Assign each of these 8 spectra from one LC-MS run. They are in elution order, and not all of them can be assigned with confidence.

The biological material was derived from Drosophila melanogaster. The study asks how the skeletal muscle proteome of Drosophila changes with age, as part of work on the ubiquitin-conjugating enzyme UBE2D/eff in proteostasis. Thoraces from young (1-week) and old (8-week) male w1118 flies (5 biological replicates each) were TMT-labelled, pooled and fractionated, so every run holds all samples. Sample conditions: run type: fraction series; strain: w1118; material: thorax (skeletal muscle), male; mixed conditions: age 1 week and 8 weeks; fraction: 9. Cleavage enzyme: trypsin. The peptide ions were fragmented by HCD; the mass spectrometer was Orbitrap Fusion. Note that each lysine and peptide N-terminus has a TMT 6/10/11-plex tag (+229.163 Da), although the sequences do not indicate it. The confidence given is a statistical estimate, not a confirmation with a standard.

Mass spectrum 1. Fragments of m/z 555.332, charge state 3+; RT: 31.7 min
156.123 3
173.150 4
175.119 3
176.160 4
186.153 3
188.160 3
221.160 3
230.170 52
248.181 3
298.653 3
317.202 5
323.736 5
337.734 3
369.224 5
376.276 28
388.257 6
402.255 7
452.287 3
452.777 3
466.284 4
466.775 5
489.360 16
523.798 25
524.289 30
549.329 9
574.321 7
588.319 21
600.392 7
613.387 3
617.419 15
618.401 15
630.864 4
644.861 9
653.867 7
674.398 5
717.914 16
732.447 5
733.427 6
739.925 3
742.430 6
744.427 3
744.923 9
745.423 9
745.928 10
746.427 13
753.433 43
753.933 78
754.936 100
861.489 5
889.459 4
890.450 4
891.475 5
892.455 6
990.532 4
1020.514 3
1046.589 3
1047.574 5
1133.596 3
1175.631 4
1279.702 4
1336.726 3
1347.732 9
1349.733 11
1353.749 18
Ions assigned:
376.276: y1 +K
489.360: y2 +L
617.419: y3 +Q
732.447: y4 +D
861.489: y5 +E
402.255: b3^2+ +KTD
466.775: b4^2+ +E
1047.574: b5 +D
524.289: b5^2+
1175.631: b6 +Q
588.319: b6^2+
644.861: b7^2+ +L
600.392: y3-NH3
549.329: precursor-H2O^3+
230.170: tag ion
Top hit: KTDEDQLK (0.85)
Modified residues: only the fixed ones | Elemental formula: C64[13C]12H129N14[15N]3O23 | Theoretical neutral mass: 1662.9761 Da | Precursor neutral mass: 1662.974 Da

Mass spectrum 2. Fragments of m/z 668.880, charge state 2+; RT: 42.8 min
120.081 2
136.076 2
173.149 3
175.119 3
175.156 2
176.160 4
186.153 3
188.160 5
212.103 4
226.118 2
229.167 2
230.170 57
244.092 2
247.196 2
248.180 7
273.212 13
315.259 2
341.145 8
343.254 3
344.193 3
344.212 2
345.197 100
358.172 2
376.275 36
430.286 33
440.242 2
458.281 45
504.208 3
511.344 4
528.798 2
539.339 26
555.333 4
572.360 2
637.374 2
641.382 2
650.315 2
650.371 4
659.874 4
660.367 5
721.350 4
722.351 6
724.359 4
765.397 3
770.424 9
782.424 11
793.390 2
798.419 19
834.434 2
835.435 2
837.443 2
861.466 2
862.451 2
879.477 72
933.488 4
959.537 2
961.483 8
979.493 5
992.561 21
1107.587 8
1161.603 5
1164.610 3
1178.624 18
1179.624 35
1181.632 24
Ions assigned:
376.275: y1 +K
539.339: y2 +Y
782.424: y4 +NE
879.477: y5 +P
440.242: y5^2+
992.561: y6 +L
345.197: b1 +D
458.281: b2 +L
555.333: b3 +P
798.419: b5 +NE
961.483: b6 +Y
650.371: y3-H2O
765.397: y4-NH3
861.466: y5-H2O
862.451: y5-NH3
430.286: a2
770.424: a5
933.488: a6
659.874: precursor-H2O^2+
660.367: precursor-NH3^2+
212.103: internal PN
244.092: internal NE
341.145: internal PNE
504.208: internal PNEY
136.076: Y immonium
230.170: tag ion
Top hit: DLPNEYK (0.75)
Precursor neutral mass: 1335.745 Da

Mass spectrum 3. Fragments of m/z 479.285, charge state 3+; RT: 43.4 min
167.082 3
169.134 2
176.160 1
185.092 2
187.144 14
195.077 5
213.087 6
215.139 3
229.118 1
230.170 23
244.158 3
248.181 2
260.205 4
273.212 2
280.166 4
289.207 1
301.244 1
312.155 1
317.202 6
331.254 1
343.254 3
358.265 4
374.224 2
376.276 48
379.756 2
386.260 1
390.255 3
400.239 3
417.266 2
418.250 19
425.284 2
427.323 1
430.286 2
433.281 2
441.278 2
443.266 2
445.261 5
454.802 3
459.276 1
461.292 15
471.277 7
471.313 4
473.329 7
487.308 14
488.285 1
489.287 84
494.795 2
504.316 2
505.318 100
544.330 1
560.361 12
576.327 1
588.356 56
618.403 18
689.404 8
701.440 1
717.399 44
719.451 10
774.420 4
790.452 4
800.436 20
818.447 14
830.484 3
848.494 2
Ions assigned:
376.276: y1 +K
505.318: y2 +E
618.403: y3 +L
374.224: y4^2+ +E
848.494: y5 +T
588.356: b3 +MAR
689.404: b4 +T
818.447: b5 +E
358.265: y1-H2O
487.308: y2-H2O
488.285: y2-NH3
244.158: y2-H2O^2+
830.484: y5-H2O
800.436: b5-H2O
560.361: a3
230.170: tag ion
Top hit: MARTELEK (0.60)
Precursor neutral mass: 1434.833 Da

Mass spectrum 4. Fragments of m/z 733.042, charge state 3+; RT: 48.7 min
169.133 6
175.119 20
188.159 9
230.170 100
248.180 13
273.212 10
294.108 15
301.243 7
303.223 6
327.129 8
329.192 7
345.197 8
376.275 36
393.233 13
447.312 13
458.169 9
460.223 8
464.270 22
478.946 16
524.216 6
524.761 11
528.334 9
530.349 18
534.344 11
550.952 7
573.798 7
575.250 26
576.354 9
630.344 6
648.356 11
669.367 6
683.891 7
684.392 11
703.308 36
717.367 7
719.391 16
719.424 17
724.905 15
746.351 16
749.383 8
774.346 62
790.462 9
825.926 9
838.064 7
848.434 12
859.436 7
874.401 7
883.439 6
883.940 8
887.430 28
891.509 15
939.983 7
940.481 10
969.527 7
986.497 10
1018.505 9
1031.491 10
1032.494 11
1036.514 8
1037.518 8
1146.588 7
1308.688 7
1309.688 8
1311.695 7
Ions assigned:
175.119: y1 +R
524.761: y8^2+
393.233: b1 +Y
464.270: b2 +A
648.356: b4 +PS
719.391: b5 +A
848.434: b6 +E
1036.514: b8 +TS
1031.491: y8-NH3
630.344: b4-H2O
1018.505: b8-H2O
230.170: tag ion
1032.494: y8-NH3 isotope
1037.518: b8 isotope
Top hit: YAPSAETSIPVEYDNRR (0.95)
Modified residues: only the fixed ones | Elemental formula: C93[13C]4H150N25[15N]O32 | Theoretical neutral mass: 2196.1014 Da | Precursor neutral mass: 2196.104 Da

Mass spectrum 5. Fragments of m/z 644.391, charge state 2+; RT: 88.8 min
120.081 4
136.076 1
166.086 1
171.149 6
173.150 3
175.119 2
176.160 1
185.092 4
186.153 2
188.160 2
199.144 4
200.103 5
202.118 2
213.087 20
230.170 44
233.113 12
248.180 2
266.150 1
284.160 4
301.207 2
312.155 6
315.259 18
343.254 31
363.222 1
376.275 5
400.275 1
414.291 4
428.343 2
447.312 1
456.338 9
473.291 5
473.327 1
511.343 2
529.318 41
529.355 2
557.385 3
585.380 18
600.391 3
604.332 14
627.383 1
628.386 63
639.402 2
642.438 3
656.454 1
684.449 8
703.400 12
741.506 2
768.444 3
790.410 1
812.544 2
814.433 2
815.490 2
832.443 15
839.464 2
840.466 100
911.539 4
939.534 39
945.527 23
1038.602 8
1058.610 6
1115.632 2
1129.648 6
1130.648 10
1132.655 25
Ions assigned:
175.119: y1 +R
703.400: y5
832.443: y6 +E
945.527: y7 +I
343.254: b1 +L
456.338: b2 +I
585.380: b3 +E
814.433: y6-H2O
315.259: a1
428.343: a2
557.385: a3
120.081: F immonium
230.170: tag ion
Top hit: LIEPFQRR (0.30)
Precursor neutral mass: 1286.767 Da

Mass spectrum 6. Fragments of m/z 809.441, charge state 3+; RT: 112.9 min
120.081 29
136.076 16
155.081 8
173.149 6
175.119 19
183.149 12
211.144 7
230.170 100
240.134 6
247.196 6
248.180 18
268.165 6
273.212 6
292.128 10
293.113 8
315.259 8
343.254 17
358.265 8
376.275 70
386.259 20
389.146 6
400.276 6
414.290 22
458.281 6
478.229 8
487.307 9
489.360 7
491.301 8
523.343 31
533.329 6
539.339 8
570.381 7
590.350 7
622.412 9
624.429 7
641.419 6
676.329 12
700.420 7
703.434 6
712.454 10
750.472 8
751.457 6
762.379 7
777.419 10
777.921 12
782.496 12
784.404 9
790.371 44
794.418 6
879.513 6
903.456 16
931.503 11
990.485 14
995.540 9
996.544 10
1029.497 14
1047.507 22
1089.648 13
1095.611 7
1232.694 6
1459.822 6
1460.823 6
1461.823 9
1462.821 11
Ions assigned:
376.275: y1 +K
523.343: y2 +F
750.472: y4 +NL
879.513: y5 +E
1089.648: y7 +PL
343.254: b1 +L
400.276: b2 +G
487.307: b3 +S
700.420: b5 +VN
931.503: b8 +SSG
358.265: y1-H2O
315.259: a1
120.081: F immonium
230.170: tag ion
Top hit: LGSVNSSGM[Oxidation]GTTPLENLFK (0.95)
Modified residues: oxidation on M9 | Elemental formula: C100[13C]8H178N24[15N]2O34S | Theoretical neutral mass: 2425.2929 Da | Precursor neutral mass: 2425.301 Da

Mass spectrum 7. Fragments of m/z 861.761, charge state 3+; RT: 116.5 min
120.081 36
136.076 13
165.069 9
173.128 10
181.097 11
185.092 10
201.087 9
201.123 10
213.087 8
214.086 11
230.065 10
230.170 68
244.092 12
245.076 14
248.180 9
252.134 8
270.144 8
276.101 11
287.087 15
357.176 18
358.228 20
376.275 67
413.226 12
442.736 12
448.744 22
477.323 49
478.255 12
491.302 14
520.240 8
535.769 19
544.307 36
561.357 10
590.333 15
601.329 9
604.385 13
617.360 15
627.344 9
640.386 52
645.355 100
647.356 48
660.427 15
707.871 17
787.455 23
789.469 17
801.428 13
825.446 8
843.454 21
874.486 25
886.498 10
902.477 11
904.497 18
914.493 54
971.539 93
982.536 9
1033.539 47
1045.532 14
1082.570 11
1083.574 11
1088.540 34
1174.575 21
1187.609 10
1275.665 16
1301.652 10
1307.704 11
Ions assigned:
376.275: y1 +K
477.323: y2 +T
640.386: y3 +Y
787.455: y4 +F
874.486: y5 +S
971.539: y6 +P
358.228: b2 +GA
544.307: b3 +W
645.355: b4 +T
843.454: b6 +PT
914.493: b7 +A
1082.570: y7-NH3
627.344: b4-H2O
825.446: b6-H2O
617.360: a4
886.498: a7
185.092: internal PS
252.134: internal PTA-H2O
270.144: internal PTA
276.101: internal M[Oxidation]Q
120.081: F immonium
136.076: Y immonium
230.170: tag ion
1083.574: y7-NH3 isotope
Top hit: GAWTPTAM[Oxidation]EFM[Oxidation]QPSFYTK (0.99)
Modified residues: oxidation on M8 and oxidation on M11 | Elemental formula: C113[13C]8H177N23[15N]2O33S2 | Theoretical neutral mass: 2582.2591 Da | Precursor neutral mass: 2582.261 Da

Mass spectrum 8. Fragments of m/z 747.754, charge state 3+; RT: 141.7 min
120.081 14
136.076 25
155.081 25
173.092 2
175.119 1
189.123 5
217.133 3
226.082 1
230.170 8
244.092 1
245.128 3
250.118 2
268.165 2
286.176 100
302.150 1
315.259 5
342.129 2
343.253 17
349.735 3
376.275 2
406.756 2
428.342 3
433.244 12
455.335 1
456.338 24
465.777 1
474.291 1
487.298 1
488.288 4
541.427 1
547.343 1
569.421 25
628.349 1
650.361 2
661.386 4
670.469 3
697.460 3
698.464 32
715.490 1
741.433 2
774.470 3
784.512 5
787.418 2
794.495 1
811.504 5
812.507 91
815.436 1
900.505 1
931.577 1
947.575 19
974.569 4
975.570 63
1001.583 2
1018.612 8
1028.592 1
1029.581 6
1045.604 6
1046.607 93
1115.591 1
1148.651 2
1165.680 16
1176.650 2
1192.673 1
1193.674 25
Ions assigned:
175.119: y1 +R
487.298: y4 +LAQ
650.361: y5 +Y
787.418: y6 +H
900.505: y7 +L
343.253: b1 +I
547.343: b3 +GF
661.386: b4 +N
774.470: b5 +I
1115.591: b8 +PDE
315.259: a1
120.081: F immonium
136.076: Y immonium
230.170: tag ion
Top hit: IGFNIPDELLLHYLAQR (0.85)
Modified residues: only the fixed ones | Elemental formula: C102[13C]4H166N25[15N]O27 | Theoretical neutral mass: 2240.2520 Da | Precursor neutral mass: 2240.240 Da